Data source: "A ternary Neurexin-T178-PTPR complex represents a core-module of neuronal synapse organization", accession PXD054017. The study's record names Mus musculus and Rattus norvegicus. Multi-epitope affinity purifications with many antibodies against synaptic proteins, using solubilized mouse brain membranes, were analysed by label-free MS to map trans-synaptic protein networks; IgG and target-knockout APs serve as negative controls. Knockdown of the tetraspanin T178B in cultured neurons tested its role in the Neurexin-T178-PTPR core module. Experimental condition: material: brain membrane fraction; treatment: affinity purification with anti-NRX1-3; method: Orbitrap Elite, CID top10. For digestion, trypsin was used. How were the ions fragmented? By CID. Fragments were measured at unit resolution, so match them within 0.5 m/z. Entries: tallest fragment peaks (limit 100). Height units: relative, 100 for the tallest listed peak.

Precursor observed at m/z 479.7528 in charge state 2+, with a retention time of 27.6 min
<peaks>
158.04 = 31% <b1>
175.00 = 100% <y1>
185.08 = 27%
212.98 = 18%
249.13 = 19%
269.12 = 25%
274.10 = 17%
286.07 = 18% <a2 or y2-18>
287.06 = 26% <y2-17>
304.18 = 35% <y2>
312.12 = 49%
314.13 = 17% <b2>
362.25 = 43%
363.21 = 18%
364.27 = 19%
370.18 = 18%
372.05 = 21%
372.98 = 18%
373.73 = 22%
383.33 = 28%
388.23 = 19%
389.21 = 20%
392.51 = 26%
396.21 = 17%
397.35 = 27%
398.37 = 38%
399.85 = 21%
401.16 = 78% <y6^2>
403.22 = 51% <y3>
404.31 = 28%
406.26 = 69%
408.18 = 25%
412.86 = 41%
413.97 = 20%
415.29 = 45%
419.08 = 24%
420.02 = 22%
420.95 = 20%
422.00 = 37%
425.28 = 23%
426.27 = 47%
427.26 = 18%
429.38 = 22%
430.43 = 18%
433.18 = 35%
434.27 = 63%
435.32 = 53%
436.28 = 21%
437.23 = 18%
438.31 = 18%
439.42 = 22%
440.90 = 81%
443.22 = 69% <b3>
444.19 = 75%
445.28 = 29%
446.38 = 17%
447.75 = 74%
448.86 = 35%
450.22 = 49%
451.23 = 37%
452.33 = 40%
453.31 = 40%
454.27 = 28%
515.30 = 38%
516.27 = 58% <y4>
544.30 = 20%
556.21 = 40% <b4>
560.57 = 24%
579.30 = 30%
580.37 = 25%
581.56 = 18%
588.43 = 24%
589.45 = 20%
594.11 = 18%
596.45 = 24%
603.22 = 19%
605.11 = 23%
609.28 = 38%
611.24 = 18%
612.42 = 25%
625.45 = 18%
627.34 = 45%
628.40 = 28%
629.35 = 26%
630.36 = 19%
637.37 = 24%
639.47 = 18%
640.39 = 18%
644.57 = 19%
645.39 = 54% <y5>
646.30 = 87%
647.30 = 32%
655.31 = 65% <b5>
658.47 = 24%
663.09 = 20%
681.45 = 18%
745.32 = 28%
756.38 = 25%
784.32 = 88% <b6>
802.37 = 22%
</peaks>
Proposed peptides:
#1 (fo)-ERELVER [85%]
#2 other [15%]
Modifications: formylation on the N-terminus
Matched intensity: 22%